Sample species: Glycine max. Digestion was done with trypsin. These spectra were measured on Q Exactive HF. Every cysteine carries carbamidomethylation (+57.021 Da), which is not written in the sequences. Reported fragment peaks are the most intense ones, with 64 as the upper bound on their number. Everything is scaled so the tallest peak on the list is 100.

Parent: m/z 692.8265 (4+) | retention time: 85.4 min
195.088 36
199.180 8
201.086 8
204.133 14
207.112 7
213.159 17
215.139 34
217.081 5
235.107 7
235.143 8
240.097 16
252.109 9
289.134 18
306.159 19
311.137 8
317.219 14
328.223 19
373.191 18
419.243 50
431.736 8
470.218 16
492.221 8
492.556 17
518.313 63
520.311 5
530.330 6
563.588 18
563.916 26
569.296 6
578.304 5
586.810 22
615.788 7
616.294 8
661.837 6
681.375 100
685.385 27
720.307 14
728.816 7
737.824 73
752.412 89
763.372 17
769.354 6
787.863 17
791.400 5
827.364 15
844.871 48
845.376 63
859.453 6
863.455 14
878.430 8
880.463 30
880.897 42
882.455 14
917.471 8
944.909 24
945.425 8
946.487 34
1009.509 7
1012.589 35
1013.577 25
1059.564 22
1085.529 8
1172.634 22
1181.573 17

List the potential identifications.
GHGFAHRPGSPEEDVDAEQAYVIMR
Confidence in the match: very high

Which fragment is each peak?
[(681.38, "y5"), (752.41, "y6"), (737.82, "b14(2+)"), (518.31, "y4"), (845.38, "b16(2+) 13C"), (419.24, "y3"), (844.87, "b16(2+)"), (195.09, "b2"), (880.46, "y7"), (944.91, "b18(2+)"), (306.16, "y2"), (563.59, "b16(3+)"), (373.19, "b7-H2O(2+)"), (289.13, "y2-NH3"), (213.16, "int(VI)"), (763.37, "b7"), (470.22, "b5"), (863.46, "y7-NH3"), (252.11, "b3"), (492.22, "b14(3+)"), (616.29, "b12(2+) 13C"), (201.09, "int(AE)"), (1009.51, "y8"), (207.11, "int(AY-CO)"), (235.11, "int(AY)"), (728.82, "b14-H2O(2+)"), (615.79, "b12(2+)")]

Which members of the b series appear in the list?
b2, b3, b5, b7, b12, b14, b16 and b18.

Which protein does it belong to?
Carboxymethylenebutenolidase homolog (LOC100796954, I1KFZ9), residues 277 to 301.

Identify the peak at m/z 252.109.
m/z 252.109 = b3; the first 3 residues (GHG), charge 1+.

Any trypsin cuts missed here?
Count: 0.